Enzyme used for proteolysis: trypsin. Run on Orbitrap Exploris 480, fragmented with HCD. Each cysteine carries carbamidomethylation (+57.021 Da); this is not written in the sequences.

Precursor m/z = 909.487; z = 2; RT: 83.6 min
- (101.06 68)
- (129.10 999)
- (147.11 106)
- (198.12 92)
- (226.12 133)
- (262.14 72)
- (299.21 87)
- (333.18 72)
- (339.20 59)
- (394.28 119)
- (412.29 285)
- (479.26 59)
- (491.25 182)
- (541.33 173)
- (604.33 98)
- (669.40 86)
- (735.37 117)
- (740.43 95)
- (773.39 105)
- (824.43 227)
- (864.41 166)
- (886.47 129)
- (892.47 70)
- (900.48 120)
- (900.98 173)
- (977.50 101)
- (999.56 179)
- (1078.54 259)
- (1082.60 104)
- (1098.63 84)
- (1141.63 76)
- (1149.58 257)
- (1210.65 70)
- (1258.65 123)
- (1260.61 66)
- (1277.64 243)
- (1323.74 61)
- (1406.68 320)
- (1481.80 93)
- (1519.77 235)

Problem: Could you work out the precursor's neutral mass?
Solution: Mass (neutral) 1816.959 Da, computed as (m/z − 1.00728) × 2.

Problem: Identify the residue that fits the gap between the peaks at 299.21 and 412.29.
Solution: With a residue mass of 113.08, leucine or isoleucine (L/I) matches the gap of 113.08.

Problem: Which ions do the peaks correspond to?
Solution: 147.11 y1, 262.14 y2, 333.18 y3, 491.25 y5, 604.33 y6, 735.37 y7, 864.41 y8, 977.50 y9, 1078.54 y10, 1149.58 y11, 1277.64 y12, 1406.68 y13, 1519.77 y14, 824.43 y15(2+), 299.21 b3, 412.29 b4, 541.33 b5, 669.40 b6, 740.43 b7, 129.10 y1-H2O, 1260.61 y12-NH3, 394.28 b4-H2O, 900.48 parent-H2O(2+), 900.98 parent-NH3(2+)

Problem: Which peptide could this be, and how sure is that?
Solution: GLKLEQATIEMLGTADK
Est. probability: 0.99

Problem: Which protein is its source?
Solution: Chaperonin GroEL (groEL, Q8A6P8, Bacteroides thetaiotaomicron), residues 306 to 322; number of other genes with the same peptide: 3.